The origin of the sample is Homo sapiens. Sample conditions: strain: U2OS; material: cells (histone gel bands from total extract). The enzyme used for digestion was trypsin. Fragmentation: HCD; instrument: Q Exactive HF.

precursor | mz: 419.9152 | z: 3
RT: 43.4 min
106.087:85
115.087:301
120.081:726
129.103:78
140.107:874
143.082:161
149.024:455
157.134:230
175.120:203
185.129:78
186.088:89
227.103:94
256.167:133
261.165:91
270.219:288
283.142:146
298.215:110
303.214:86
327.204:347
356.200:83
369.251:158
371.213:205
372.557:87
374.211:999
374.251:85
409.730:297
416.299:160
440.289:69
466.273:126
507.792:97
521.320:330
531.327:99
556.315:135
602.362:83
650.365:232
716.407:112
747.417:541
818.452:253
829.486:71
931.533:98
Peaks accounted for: 374.211 -> y6 2+; 120.081 -> imm. F; 747.417 -> y6; 327.204 -> b3; 521.320 -> y4; 115.087 -> a2; 409.730 -> y7 2+; 270.219 -> int. K(prop)L-CO; 818.452 -> y7; 650.365 -> y5; 157.134 -> int. LA-CO; 175.120 -> y1; 143.082 -> b2; 369.251 -> int. AK(prop)L; 256.167 -> b5 2+; 466.273 -> y8 2+; 298.215 -> int. K(prop)L; 931.533 -> y8; 227.103 -> int. PE; 261.165 -> y4 2+; 372.557 -> y9 3+; 303.214 -> y2; 374.251 -> y3; 185.129 -> int. LA; 440.289 -> b4
Assignment: AAK(prop)LAPEFAKR
Probability correct: 0.90
Precursor mass error: -0.3 ppm
Bond coverage: 9 of 10
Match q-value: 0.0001
Protein match: Peroxiredoxin-6 (PRDX6, P30041)
Precursor neutral mass: 1256.724 Da
Stretches of unproven order: none